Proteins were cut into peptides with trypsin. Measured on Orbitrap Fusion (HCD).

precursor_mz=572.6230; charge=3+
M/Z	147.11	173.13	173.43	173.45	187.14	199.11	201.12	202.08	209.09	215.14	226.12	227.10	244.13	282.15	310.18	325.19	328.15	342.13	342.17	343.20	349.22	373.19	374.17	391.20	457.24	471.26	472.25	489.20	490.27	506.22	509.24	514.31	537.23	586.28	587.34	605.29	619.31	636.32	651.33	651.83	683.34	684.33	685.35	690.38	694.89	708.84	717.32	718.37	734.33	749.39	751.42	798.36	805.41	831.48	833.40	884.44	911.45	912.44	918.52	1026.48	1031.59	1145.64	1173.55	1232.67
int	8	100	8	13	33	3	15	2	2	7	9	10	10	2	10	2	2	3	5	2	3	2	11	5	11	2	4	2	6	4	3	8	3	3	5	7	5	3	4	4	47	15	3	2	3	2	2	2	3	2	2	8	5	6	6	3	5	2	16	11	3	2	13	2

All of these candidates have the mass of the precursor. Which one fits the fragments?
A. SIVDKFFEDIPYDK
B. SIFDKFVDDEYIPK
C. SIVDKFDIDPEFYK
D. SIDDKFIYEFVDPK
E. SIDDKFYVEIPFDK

C

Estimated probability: 99%
Peak identities: 147.11 (y1) | 173.13 (a2) | 199.11 (int PE-CO) | 201.12 (b2) | 209.09 (int PE-H2O) | 227.10 (int PE) | 244.13 (int DK) | 310.18 (y2) | 342.13 (int DPE) | 342.17 (y5²⁺) | 343.20 (int VDK) | 374.17 (int PEF) | 391.20 (int DKF) | 457.24 (y3) | 489.20 (int DPEF) | 490.27 (int VDKF) | 506.22 (int DKFD) | 537.23 (int PEFY) | 586.28 (y4) | 651.33 (y10²⁺) | 651.83 (y10²⁺ 13C) | 683.34 (y5) | 690.38 (b6) | 708.84 (y11²⁺) | 798.36 (y6) | 805.41 (b7) | 911.45 (y7) | 1026.48 (y8) | 1173.55 (y9)